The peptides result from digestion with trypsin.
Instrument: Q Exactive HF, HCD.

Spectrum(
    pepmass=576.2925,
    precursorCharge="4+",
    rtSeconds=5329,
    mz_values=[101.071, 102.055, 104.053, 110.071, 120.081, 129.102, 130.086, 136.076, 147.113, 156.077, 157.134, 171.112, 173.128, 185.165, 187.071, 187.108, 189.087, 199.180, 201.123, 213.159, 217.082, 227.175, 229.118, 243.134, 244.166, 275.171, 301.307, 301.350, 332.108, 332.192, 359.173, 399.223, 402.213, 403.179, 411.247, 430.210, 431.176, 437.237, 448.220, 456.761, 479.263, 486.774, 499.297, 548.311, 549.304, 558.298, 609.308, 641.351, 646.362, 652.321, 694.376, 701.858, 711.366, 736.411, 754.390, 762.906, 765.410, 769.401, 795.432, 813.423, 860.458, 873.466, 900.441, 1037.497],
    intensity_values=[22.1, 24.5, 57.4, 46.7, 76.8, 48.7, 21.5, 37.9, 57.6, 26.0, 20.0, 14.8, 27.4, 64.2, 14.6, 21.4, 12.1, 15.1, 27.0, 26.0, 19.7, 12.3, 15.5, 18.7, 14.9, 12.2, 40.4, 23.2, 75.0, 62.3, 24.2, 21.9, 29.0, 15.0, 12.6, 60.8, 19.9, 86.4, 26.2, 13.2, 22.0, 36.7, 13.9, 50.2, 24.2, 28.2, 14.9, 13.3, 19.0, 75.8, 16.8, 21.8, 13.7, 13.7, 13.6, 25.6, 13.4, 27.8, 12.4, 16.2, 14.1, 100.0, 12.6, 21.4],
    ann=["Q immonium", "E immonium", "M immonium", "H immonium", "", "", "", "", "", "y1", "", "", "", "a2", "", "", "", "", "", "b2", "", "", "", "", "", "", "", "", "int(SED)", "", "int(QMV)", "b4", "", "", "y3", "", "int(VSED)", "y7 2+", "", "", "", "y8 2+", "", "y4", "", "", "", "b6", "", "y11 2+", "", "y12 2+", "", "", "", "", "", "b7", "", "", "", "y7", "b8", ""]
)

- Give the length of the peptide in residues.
  A total of 20 residues.

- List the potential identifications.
  IVGELEQMVSEDVPLDHRVH [0.99]

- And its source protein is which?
  Vigilin (Hdlbp, Q8VDJ3), residues 1120 to 1139.